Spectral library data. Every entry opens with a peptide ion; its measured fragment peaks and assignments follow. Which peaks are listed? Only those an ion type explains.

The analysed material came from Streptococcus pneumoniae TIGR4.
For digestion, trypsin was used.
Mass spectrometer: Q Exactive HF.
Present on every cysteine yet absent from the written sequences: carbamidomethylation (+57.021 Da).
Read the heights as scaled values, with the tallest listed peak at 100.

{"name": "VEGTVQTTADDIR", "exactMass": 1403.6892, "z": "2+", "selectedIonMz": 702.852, "m_z": [102.0556, 175.1188, 201.1237, 228.1335, 229.1183, 286.1390, 369.1791, 387.1895, 403.2309, 468.2407, 589.2952, 690.3439, 773.3804, 791.3951, 901.4458, 919.4481, 1018.5286, 1176.5890], "h": [11, 45, 93, 15, 78, 27, 53, 29, 34, 13, 21, 32, 13, 99, 19, 100, 44, 35], "ann": ["immonium E", "y1", "a2", "internal VQ", "b2", "b3", "b4-18", "b4", "y3", "b5-18", "y5", "y6", "y7-18", "y7", "y8-18", "y8", "y9", "y11"]}
Match confidence: confident

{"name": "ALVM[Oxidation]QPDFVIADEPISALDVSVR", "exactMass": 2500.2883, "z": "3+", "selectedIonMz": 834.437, "m_z": [185.1264, 245.0722, 431.2255, 460.2805, 575.3170, 688.3993, 759.4259, 846.4592, 918.4291, 959.5515, 1017.5074, 1056.5999], "h": [14, 13, 13, 39, 17, 20, 31, 67, 35, 17, 31, 100], "ann": ["b2", "internal DE", "b4", "y4", "y5", "y6", "y7", "y8", "b8", "y9", "b9", "y10"]}
Match confidence: confident